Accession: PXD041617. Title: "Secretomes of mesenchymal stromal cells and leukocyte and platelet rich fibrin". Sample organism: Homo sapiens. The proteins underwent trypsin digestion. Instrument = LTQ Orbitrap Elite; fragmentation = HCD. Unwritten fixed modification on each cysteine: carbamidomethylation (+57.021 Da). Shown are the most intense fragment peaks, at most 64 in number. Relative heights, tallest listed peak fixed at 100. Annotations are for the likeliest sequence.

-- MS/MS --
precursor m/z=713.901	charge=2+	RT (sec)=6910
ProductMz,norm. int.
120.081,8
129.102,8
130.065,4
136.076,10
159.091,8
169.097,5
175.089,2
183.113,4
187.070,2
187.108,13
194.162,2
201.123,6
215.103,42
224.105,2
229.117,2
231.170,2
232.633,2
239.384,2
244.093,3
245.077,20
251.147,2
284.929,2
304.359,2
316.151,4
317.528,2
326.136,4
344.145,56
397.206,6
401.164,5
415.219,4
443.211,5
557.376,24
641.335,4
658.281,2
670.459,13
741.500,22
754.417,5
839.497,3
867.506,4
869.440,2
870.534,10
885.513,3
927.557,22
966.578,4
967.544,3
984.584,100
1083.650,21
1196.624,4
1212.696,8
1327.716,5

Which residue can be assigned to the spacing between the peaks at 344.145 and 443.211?
The spacing of 99.066 matches valine (V), whose residue mass is 99.068.

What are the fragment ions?
y2 231.170 | y5 557.376 | y6 670.459 | y7 741.500 | y8 870.534 | y9 927.557 | y10 984.584 | y11 1083.650 | y12 1212.696 | y13 1327.716 | b2 215.103 | b3 344.145 | b4 443.211 | b12 1196.624 | y10-H2O 966.578 | y10-NH3 967.544 | b3-H2O 326.136 | a2 187.108 | a3 316.151 | a4 415.219 | GE internal 187.070 | EV-CO internal 201.123 | EV internal 229.117 | GGE internal 244.093 | DE internal 245.077 | DEVG internal 401.164

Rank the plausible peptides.
1. VDEVGGEALGRLLV (prob. 99%)